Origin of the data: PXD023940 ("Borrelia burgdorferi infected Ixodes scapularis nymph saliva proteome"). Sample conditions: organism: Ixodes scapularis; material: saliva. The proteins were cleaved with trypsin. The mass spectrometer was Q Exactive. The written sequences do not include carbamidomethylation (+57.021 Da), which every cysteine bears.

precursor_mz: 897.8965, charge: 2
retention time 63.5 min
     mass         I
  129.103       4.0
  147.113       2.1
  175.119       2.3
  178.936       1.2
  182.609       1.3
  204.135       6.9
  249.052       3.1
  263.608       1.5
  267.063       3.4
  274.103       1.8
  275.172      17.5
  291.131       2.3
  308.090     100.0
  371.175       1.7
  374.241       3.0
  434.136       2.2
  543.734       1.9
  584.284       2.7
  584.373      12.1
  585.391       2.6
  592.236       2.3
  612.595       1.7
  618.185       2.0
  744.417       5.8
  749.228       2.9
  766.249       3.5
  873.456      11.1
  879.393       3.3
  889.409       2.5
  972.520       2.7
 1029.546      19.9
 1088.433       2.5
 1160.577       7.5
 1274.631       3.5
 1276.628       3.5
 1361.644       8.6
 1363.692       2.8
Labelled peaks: y1+ 147.113; y2+ 204.135; y3+ 275.172; y4+ 374.241; y6+ 584.373; y7+ 744.417; y8+ 873.456; y9+ 972.520; y10+ 1029.546; y11+ 1160.577; y12+ 1274.631; y13+ 1361.644; b3+ 274.103; b4+ 434.136; b7+ 766.249; y1-H2O+ 129.103; b6-NH3+ 618.185; b7-NH3+ 749.228; int CPL 371.175
Leading candidate: SDACSNMGVECPLVAGK, firm, 99%
Elemental formula: C71H119N21O27S3; Monoisotopic mass: 1793.7746 Da; Mass error: +2.1 ppm; Explained intensity: 46%; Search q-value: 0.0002; Taxon: Ixodes scapularis; Order not shown by the fragments: S1-A3, P12-L13